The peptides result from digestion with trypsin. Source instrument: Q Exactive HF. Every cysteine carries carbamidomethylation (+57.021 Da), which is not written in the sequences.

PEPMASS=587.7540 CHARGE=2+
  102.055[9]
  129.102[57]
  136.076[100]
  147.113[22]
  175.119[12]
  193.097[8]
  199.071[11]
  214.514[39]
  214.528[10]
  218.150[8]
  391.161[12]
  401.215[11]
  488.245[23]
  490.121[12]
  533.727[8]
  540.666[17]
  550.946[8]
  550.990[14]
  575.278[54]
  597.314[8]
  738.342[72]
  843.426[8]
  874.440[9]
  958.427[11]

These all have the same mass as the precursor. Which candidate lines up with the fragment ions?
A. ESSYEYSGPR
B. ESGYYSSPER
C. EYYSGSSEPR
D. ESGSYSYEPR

Best fit: B

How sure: 99%
Fragment annotation:
ion	m/z
imm Y	136.076
y6	738.342
y5	575.278
y4	488.245
y1	175.119
b2-H2O	199.071
y8	958.427
y3	401.215
a1	102.055